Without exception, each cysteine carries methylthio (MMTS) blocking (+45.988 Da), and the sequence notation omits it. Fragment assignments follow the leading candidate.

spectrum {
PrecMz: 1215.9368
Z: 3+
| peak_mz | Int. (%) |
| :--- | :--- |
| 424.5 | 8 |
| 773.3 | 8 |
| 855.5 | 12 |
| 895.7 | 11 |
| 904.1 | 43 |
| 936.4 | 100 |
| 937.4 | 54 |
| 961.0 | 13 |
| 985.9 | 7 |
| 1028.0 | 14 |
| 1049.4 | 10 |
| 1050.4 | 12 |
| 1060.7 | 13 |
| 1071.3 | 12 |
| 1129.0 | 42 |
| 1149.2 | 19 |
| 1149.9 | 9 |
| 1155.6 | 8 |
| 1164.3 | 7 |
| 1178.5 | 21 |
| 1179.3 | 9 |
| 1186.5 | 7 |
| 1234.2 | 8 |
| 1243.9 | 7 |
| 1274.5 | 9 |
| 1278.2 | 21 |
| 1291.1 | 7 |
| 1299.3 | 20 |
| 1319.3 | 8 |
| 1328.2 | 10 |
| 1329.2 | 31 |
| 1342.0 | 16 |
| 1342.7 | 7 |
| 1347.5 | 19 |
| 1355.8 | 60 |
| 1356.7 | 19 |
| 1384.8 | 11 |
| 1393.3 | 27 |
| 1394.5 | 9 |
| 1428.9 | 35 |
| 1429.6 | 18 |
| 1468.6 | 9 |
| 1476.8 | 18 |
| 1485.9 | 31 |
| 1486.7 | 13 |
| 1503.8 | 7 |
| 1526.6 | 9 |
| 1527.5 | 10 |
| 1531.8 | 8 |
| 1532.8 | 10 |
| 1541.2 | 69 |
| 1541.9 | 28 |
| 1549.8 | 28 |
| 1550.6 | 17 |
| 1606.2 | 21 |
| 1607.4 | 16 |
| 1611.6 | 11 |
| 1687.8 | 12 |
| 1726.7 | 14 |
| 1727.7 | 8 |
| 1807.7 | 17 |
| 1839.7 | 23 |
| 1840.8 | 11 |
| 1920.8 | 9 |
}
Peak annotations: y8 936.4, y9 +I 1049.4, y10 +H 1186.5, y16^2 904.1, y19^2 +AEL 1060.7, y20^2 +H 1129.0, y23^2 +AQV 1278.2, y25^2 +ET 1393.3, y26^2 +A 1428.9, y27^2 +N 1485.9, y28^2 +Q 1549.8, y29^2 +I 1606.2, y29^3 1071.3, y30^2 +Y 1687.8, b14 1526.6, b16 +AE 1726.7, b17 +L 1839.7, b24^2 1299.3, b25^2 +I 1355.8, y27-H2O^2 1476.8, b7-NH3 773.3, y28-NH3^2 or y28-H2O^2 1541.2, y8 13C 937.4, b14 13C 1527.5, b16 13C 1727.7, b17 13C 1840.8
Shortlist:
- LSAYIQNAETAQVHAELPSGYESHIPSSQLNYK - 0.99
Modifications: none
Chemical formula: C161H245N43O54
Precursor error: +3.8 ppm
Bonds covered: 14 of 32
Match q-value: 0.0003

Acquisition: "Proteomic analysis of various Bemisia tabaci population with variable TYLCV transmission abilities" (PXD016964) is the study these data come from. The sample was obtained from Bemisia tabaci. Recorded for this sample: material: whole adult insects; medium: cotton seedlings. Enzyme: trypsin. Mass spectrometer used: LTQ Orbitrap Velos. The fragment scans are low resolution (about ±0.5 m/z).